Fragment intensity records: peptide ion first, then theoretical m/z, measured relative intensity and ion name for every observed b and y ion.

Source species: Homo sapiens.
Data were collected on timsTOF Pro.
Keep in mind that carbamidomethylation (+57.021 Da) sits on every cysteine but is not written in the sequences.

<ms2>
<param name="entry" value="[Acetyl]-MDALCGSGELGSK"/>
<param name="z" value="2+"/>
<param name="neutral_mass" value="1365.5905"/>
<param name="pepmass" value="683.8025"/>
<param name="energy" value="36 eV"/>
<mz>289.085 291.166 360.122 404.250 473.206 533.293 590.314 677.346 734.368 894.399 1007.483 1078.520 1193.547</mz>
<int>51 36 56 35 36 48 30 57 36 100 36 41 22</int>
<assignment>"b2" "y3" "b3" "y4" "b4" "y5" "y6" "y7" "y8" "y9" "y10" "y11" "y12"</assignment>
</ms2>

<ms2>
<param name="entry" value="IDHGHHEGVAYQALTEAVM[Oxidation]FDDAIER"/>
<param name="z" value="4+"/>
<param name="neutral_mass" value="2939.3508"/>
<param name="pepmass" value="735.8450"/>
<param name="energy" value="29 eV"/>
<mz>488.283 491.728 527.247 556.258 560.258 603.310 608.778 672.808 708.326 718.337 764.868 815.392 865.405 879.913 915.432 964.966 1012.440 1038.484 1053.486 1111.509 1182.546 1216.549 1311.589</mz>
<int>40 49 51 49 38 22 30 100 36 29 44 33 25 55 45 63 54 34 29 23 41 28 22</int>
<assignment>"y4" "b9²⁺" "b10²⁺" "y9²⁺" "b5" "y5" "b11²⁺" "b12²⁺" "b13²⁺" "y6" "b14²⁺" "b15²⁺" "y7" "b16²⁺" "b17²⁺" "b18²⁺" "y8" "b19²⁺" "b10" "y9" "y10" "b11" "y11"</assignment>
</ms2>

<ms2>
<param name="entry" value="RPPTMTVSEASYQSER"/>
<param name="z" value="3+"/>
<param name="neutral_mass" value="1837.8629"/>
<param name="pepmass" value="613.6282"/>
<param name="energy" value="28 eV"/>
<mz>304.162 391.194 420.696 452.262 519.252 535.769 583.302 682.315 684.350 768.362 769.348 783.418 840.385 870.450 969.427 999.493 1056.459 1070.530 1157.562</mz>
<int>28 34 71 27 53 45 71 66 71 8 100 45 54 39 30 30 34 42 25</int>
<assignment>"y2" "y3" "y7²⁺" "b4" "y4" "b10²⁺" "b5" "y5" "b6" "b14²⁺" "y6" "b7" "y7" "b8" "y8" "b9" "y9" "b10" "b11"</assignment>
</ms2>

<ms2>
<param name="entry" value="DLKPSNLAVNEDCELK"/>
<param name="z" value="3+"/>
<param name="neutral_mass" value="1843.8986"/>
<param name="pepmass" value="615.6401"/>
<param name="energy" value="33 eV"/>
<mz>549.270 655.341 664.297 768.425 793.340 839.462 907.383 1006.451 1077.488</mz>
<int>100 78 69 52 64 64 75 31 53</int>
<assignment>"y4" "b6" "y5" "b7" "y6" "b8" "y7" "y8" "y9"</assignment>
</ms2>

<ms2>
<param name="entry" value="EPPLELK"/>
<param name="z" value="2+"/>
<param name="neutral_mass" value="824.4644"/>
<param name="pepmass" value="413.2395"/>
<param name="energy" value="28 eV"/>
<mz>389.239 502.324 566.282 599.376 696.429</mz>
<int>100 70 52 86 34</int>
<assignment>"y3" "y4" "b5" "y5" "y6"</assignment>
</ms2>

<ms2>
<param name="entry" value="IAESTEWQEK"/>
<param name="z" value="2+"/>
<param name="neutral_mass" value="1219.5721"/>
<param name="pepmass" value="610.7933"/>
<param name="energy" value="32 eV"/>
<mz>401.203 590.293 719.336 907.416 1036.458 1107.495</mz>
<int>100 98 64 42 52 70</int>
<assignment>"b4" "y4" "y5" "y7" "y8" "y9"</assignment>
</ms2>

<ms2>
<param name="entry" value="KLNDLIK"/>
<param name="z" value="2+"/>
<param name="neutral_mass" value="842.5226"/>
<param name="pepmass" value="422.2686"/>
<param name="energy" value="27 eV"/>
<mz>260.197 356.229 373.281 471.256 488.308 584.340 602.351 697.424 715.435</mz>
<int>55 55 24 71 39 100 69 26 90</int>
<assignment>"y2" "b3" "y3" "b4" "y4" "b5" "y5" "b6" "y6"</assignment>
</ms2>

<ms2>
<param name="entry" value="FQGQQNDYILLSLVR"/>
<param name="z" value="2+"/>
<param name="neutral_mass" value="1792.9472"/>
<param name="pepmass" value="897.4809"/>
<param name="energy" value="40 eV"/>
<mz>274.187 276.134 387.271 461.214 474.303 587.388 589.273 700.472 813.556 818.343 976.619 981.406 1091.646 1094.490 1205.689 1320.658 1333.747 1518.828</mz>
<int>100 68 52 62 65 73 53 94 62 85 59 42 15 38 40 59 35 58</int>
<assignment>"y2" "b2" "y3" "b4" "y4" "y5" "b5" "y6" "y7" "b7" "y8" "b8" "y9" "b9" "y10" "b11" "y11" "y13"</assignment>
</ms2>

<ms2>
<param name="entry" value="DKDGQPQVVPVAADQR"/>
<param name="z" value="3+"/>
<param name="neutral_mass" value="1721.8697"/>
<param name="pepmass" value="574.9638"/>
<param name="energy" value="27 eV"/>
<mz>378.704 489.242 544.236 560.279 641.289 659.347 756.400 769.348 855.468 868.416 967.484</mz>
<int>61 29 84 24 35 23 100 40 17 30 24</int>
<assignment>"y7²⁺" "y4" "b5" "y5" "b6" "y6" "y7" "b7" "y8" "b8" "b9"</assignment>
</ms2>

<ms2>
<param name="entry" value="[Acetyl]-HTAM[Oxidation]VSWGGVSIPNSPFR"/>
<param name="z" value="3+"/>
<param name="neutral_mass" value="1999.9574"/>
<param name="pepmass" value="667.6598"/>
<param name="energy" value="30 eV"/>
<mz>359.188 419.240 506.272 620.315 717.368 748.354 830.452 917.484 1073.574 1130.595</mz>
<int>100 52 67 41 76 33 50 69 68 39</int>
<assignment>"y6²⁺" "y3" "y4" "y5" "y6" "b14²⁺" "y7" "y8" "y10" "y11"</assignment>
</ms2>

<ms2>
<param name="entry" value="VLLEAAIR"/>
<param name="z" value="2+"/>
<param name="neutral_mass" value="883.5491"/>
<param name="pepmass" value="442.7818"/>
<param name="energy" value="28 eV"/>
<mz>288.203 359.240 430.277 559.320 672.404 785.488</mz>
<int>39 20 100 14 48 86</int>
<assignment>"y2" "y3" "y4" "y5" "y6" "y7"</assignment>
</ms2>